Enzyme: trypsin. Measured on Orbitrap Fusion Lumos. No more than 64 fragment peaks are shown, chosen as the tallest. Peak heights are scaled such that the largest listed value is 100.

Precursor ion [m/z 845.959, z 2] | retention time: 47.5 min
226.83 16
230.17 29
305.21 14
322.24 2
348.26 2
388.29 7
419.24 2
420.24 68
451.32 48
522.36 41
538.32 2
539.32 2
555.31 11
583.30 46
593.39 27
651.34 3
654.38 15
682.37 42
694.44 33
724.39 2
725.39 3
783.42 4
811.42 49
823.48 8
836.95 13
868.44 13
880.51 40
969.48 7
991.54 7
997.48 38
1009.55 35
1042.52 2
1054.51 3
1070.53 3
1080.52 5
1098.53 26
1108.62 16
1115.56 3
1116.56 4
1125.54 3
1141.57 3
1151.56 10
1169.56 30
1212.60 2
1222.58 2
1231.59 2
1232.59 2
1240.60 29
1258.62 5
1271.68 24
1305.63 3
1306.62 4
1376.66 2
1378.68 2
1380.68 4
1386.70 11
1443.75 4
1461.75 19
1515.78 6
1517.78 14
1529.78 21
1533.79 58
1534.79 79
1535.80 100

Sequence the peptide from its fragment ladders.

The precursor at m/z 845.959 with charge 2+ has a neutral mass of 1689.903 Da.

From a start of water plus a proton (19.018), the y ions read from the C-terminal end:
y1 451.32: +432.30 = K(+304.21)
y2 522.36: +71.04 = A
y3 593.39: +71.03 = A
y4 694.44: +101.05 = T
y5 823.48: +129.04 = E
y6 880.51: +57.03 = G
y7 1009.55: +129.04 = E
y8 1108.62: +99.07 = V
y9 1271.68: +163.06 = Y
Subtract the last y ion from the whole peptide (MH+): 419.23 = D with the terminal +304.21

The b ladder begins at 1.007 (a proton) and is read from the N-terminus:
b1 420.24: +419.23 = D with the terminal +304.21
b2 583.30: +163.06 = Y
b3 682.37: +99.07 = V
b4 811.42: +129.05 = E
b5 868.44: +57.02 = G
b6 997.48: +129.04 = E
b7 1098.53: +101.05 = T
b8 1169.56: +71.03 = A
b9 1240.60: +71.04 = A
The last b ion falls 432.30 short of MH+ minus water, which corresponds to K(+304.21)

Peptide matched to the spectrum: (+304.21)-DYVEGETAAK(+304.21), computed mass 1689.907 Da.

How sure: 99%
Peak assignments: intact tag at 305.21 | b1 at 420.24 | y1 at 451.32 | y2 at 522.36 | a2 at 555.31 | b2 at 583.30 | y3 at 593.39 | a3 at 654.38 | b3 at 682.37 | y4 at 694.44 | a4 at 783.42 | b4 at 811.42 | y5 at 823.48 | parent-H2O++ at 836.95 | b5 at 868.44 | y6 at 880.51 | a6 at 969.48 | y7-H2O at 991.54 | b6 at 997.48 | y7 at 1009.55 | a7 at 1070.53 | b7-H2O at 1080.52 | b7 at 1098.53 | y8 at 1108.62 | a8 at 1141.57 | b8-H2O at 1151.56 | b8 at 1169.56 | a9 at 1212.60 | b9-H2O at 1222.58 | b9 at 1240.60 | y9 at 1271.68